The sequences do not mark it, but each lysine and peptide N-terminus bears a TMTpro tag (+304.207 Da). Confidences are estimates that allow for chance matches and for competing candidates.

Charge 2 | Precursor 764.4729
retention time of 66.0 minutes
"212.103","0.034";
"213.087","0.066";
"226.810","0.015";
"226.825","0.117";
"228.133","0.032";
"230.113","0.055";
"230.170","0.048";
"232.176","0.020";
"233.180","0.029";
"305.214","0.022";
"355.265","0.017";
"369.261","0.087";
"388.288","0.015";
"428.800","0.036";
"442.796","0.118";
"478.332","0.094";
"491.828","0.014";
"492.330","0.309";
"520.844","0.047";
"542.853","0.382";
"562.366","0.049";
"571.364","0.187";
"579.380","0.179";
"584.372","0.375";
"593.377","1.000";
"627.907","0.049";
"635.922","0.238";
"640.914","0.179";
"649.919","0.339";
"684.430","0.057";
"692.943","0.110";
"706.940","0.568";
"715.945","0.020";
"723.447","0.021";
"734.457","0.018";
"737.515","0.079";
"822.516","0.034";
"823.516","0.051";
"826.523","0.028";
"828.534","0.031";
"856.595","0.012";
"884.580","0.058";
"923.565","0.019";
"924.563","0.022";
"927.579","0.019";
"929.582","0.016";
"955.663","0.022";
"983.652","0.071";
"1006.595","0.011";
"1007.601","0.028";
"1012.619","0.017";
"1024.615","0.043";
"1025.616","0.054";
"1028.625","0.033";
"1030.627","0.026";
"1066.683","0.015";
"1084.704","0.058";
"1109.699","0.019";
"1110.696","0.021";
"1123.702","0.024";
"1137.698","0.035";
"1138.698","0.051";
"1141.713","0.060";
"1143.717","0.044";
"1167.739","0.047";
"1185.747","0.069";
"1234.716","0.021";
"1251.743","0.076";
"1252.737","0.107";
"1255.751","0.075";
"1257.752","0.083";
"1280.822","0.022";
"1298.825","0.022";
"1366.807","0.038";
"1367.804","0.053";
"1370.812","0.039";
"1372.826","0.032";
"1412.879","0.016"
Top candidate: KFVTTINP (99%)
Chemical formula: C59[13C]14H120N12[15N]4O18; Precursor mass error: -0.3 ppm; Explained intensity: 53%; Bonds covered: 7 of 7; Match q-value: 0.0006; Species: Bdellovibrio bacteriovorus; Observed mass: 1526.931 Da; Order taken from the database: none
Interpreted peaks:
212.103	y2-H2O
213.087	y2-NH3
228.133	internal-IN
230.113	y2
305.214	cleaved tag
542.853	b4++
584.372	b5-H2O++
593.377	b5++
640.914	b6-H2O++
649.919	b6++
706.940	b7++
737.515	b1
856.595	a2
884.580	b2
955.663	a3
983.652	b3
1066.683	b4-H2O
1084.704	b4
1167.739	b5-H2O
1185.747	b5
1280.822	b6-H2O
1298.825	b6
1412.879	b7

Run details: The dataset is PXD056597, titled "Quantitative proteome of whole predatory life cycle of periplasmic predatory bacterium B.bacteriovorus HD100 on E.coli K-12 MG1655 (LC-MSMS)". Sample origin: Bdellovibrio bacteriovorus HD100. The protein sample was treated with trypsin for digestion. The peptides were measured on Orbitrap Fusion Lumos.